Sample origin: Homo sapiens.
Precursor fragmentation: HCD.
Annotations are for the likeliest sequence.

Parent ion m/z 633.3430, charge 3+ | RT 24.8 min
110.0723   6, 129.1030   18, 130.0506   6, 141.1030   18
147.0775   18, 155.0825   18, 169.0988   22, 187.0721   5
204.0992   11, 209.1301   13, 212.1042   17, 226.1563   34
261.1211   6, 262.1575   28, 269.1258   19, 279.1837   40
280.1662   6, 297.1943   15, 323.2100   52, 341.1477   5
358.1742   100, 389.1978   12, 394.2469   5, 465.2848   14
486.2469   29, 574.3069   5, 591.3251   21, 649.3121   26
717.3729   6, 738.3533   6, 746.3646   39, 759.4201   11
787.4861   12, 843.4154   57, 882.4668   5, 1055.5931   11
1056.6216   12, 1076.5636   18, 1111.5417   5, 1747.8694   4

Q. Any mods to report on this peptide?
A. No, there is none to report.

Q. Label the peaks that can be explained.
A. 147.0775 -> y1 | 204.0992 -> y2 | 261.1211 -> y3 | 358.1742 -> y4 | 649.3121 -> y7 | 746.3646 -> y8 | 843.4154 -> y9 | 1111.5417 -> y12 | 717.3729 -> y15^2 | 226.1563 -> b2 | 297.1943 -> b3 | 394.2469 -> b4 | 465.2848 -> b5 | 787.4861 -> b8 | 130.0506 -> y1-NH3 | 187.0721 -> y2-NH3 | 341.1477 -> y4-NH3 | 209.1301 -> b2-NH3 | 279.1837 -> b3-H2O | 280.1662 -> b3-NH3 | 141.1030 -> int PA-CO | 155.0825 -> int PG | 169.0988 -> int PA | 212.1042 -> int NP | 269.1258 -> int PGN | 323.2100 -> int PPK | 389.1978 -> int PPGH | 486.2469 -> int PPPGH | 591.3251 -> int PPKPGN | 110.0723 -> immonium H

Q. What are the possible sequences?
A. KPAPAPPKPGNPPPGHPGGQ
ID confidence: confident
Could also be: n/a

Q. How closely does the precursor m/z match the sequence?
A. theoretical_mz=633.3392; error=+6.0 ppm.

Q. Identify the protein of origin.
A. Rho GTPase-activating protein 17 (ARHGAP17, Q68EM7), residues 635 to 654.

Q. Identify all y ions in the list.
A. y1, y2, y3, y4, y7, y8, y9, y12 and y15.